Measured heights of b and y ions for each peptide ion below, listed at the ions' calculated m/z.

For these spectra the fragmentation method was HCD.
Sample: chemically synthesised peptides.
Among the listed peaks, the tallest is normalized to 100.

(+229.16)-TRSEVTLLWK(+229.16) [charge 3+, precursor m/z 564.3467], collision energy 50
244.163 (23) = b2++;
287.679 (10) = b3++;
331.218 (14) = b1;
352.200 (70) = b4++;
376.276 (100) = y1;
401.735 (11) = b5++;
452.258 (19) = b6++;
487.319 (12) = b2;
508.801 (6) = b7++;
562.355 (70) = y2;
574.351 (6) = b3;
658.382 (46) = b9++;
703.394 (32) = b4;
788.523 (3) = y4;
802.462 (11) = b5;
889.571 (2) = y5;
903.510 (16) = b6;
1016.594 (8) = b7;
1129.678 (2) = b8

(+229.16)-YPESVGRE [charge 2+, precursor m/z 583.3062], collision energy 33
148.060 (5) = y1;
393.234 (82) = b1;
460.251 (3) = y4;
509.780 (39) = b7++;
547.283 (25) = y5;
619.329 (24) = b3;
676.326 (3) = y6;
706.361 (16) = b4;
773.379 (100) = y7;
805.429 (13) = b5;
862.451 (9) = b6

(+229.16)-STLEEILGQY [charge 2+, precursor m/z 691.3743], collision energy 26
182.081 (2) = y1;
310.140 (8) = y2;
367.161 (8) = y3;
480.245 (7) = y4;
531.334 (4) = b3;
593.329 (1) = y5;
660.377 (7) = b4;
789.419 (65) = b5;
902.503 (100) = b6;
1015.587 (56) = b7;
1072.609 (24) = b8;
1200.667 (3) = b9

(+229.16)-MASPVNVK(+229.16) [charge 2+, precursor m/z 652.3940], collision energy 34
361.211 (83) = b1;
376.276 (75) = y1;
393.258 (3) = y5++;
432.248 (75) = b2;
436.774 (1) = y6++;
475.344 (25) = y2;
519.280 (100) = b3;
589.387 (41) = y3;
616.333 (2) = b4;
715.401 (22) = b5;
785.508 (76) = y5;
829.444 (23) = b6;
872.540 (33) = y6;
928.512 (19) = b7;
943.577 (36) = y7

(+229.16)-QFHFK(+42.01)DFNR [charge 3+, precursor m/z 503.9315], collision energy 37
120.081 (73) = immonium F;
175.119 (46) = y1;
289.162 (7) = y2;
321.682 (40) = b3++;
358.229 (68) = b1;
434.719 (9) = y6++;
436.230 (51) = y3;
480.269 (13) = b5++;
503.249 (7) = y7++;
505.297 (100) = b2;
537.782 (25) = b6++;
551.257 (57) = y4;
642.356 (42) = b3;
721.363 (58) = y5;
789.424 (11) = b4;
868.431 (58) = y6;
1005.490 (8) = y7;
1152.558 (6) = y8

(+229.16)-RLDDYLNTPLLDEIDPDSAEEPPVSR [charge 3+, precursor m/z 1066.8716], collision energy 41
175.119 (11) = y1;
262.151 (6) = y2;
278.166 (1) = y5++;
307.695 (10) = b3++;
365.208 (30) = b4++;
386.271 (3) = b1;
446.740 (8) = b5++;
458.272 (7) = y4;
503.282 (11) = b6++;
555.325 (100) = y5;
560.303 (35) = b7++;
610.827 (20) = b8++;
614.382 (15) = b3;
659.354 (10) = b9++;
684.367 (11) = y6;
715.896 (14) = b10++;
729.409 (31) = b4;
772.438 (2) = b11++;
813.410 (9) = y7;
829.951 (22) = b12++;
884.447 (7) = y8;
892.473 (8) = b5;
894.472 (4) = b13++;
971.479 (33) = y9;
1005.557 (8) = b6;
1008.528 (3) = b15++;
1086.506 (6) = y10;
1119.600 (14) = b7;
1183.559 (58) = y11;
1220.647 (9) = b8;
1298.586 (9) = y12;
1411.670 (1) = y13;
1430.784 (3) = b10;
1655.740 (1) = y15;
1658.895 (4) = b12

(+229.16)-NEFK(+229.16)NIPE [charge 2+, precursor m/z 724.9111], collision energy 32
245.113 (17) = y2;
344.213 (4) = b1;
358.197 (1) = y3;
473.256 (6) = b2;
489.295 (6) = b4++;
546.316 (49) = b5++;
602.858 (100) = b6++;
620.324 (3) = b3;
651.385 (3) = b7++;
829.498 (2) = y5;
976.567 (3) = y6;
977.582 (2) = b4;
1091.625 (5) = b5;
1105.609 (1) = y7;
1204.709 (5) = b6

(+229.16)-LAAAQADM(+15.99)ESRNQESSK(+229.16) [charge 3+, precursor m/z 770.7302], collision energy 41
343.254 (100) = b1;
376.276 (37) = y1;
414.291 (97) = b2;
463.308 (31) = y2;
485.328 (83) = b3;
539.296 (20) = y7++;
550.340 (66) = y3;
556.366 (72) = b4;
582.812 (89) = y8++;
647.333 (24) = y9++;
679.382 (28) = y4;
684.424 (58) = b5;
720.851 (10) = y10++;
755.461 (34) = b6;
807.441 (11) = y5;
870.488 (70) = b7;
921.484 (30) = y6

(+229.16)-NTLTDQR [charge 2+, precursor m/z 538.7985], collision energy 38
175.119 (11) = y1;
303.178 (100) = y2;
344.213 (7) = b1;
445.261 (9) = b2;
519.252 (1) = y4;
558.345 (8) = b3;
659.393 (6) = b4;
733.384 (2) = y6;
774.419 (51) = b5;
902.478 (2) = b6